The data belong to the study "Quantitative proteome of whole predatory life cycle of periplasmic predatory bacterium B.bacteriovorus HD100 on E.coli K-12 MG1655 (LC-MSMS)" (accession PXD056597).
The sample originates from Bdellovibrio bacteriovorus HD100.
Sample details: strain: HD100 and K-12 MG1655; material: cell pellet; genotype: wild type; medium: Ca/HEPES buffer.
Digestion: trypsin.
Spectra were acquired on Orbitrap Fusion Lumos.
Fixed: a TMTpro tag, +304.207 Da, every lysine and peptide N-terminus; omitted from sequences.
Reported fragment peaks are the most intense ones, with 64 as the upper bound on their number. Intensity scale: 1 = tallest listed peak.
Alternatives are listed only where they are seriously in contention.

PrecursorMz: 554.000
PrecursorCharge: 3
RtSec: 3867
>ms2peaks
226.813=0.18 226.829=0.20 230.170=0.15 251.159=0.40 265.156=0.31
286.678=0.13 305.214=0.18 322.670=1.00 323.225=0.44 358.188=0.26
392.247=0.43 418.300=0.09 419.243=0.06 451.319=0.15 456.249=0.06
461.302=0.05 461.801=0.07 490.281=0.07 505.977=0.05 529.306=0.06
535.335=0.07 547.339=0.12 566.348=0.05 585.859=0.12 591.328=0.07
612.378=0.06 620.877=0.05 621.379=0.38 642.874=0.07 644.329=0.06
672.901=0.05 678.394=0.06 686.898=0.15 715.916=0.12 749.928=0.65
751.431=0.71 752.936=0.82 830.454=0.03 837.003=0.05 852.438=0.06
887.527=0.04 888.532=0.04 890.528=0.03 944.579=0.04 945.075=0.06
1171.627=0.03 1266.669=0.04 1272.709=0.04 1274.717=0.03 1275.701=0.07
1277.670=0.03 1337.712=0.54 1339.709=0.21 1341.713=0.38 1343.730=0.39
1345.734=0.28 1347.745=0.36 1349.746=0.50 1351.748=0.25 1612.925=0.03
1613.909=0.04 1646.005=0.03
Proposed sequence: AKNFTAMLR (confidence 90%)
Mods: only the fixed ones
Theoretical neutral mass: 1658.9787 Da
Matched intensity: 12%
Cleavages seen: 7 of 8
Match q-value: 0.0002
Organism: Bdellovibrio bacteriovorus
Observed mass: 1658.978 Da
Ion assignments: whole tag 305.214, y3 419.243, b3^2 461.801, y4 490.281, b4^2 535.335, b5^2 585.859, y5 591.328, b6-H2O^2 612.378, b6^2 621.379, y8^2 642.874, b7^2 686.898, y7 852.438